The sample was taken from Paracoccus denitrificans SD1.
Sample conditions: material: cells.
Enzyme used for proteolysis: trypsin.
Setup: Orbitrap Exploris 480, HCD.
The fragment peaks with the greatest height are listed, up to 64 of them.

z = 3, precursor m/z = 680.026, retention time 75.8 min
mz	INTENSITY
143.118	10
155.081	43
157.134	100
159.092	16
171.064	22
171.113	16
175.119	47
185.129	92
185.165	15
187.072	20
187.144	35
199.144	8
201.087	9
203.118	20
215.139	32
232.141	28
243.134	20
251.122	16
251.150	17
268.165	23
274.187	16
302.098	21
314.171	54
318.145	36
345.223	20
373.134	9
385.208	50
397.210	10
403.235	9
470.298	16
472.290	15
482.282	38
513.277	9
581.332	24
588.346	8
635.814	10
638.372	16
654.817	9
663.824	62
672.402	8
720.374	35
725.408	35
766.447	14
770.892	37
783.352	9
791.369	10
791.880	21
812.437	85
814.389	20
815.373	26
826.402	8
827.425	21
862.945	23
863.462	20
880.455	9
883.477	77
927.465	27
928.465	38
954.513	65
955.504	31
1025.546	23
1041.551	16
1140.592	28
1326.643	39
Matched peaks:
- y1, 175.119
- y2, 232.141
- y3, 345.223
- y4, 482.282
- y6, 638.372
- y7, 725.408
- y8, 812.437
- y9, 883.477
- y10, 954.513
- y11, 1025.546
- y11++, 513.277
- y12, 1140.592
- y14, 1326.643
- y14++, 663.824
- y15++, 720.374
- y16++, 770.892
- y17++, 827.425
- y18++, 862.945
- y19++, 927.465
- b2, 185.129
- b3, 314.171
- b4, 385.208
- y14-H2O++, 654.817
- b6-H2O, 581.332
- a2, 157.134
- internal-LG-CO, 143.118
- internal-LG, 171.113
- internal-GE, 187.072
- internal-LT-CO, 187.144
- internal-EA, 201.087
- internal-LT, 215.139
- internal-LE, 243.134
- internal-HL, 251.150
- internal-GED, 302.098
- internal-GEDA, 373.134
Candidate sequences:
1. ALEALTLGEDAAASSGVHLGR: 0.99
Molecular formula: C86H144N26O31
Calculated monoisotopic mass: 2037.0491 Da
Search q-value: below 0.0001
Source protein: Transport system permease protein (Pden_4384, A1BAA4)
Organism: Paracoccus denitrificans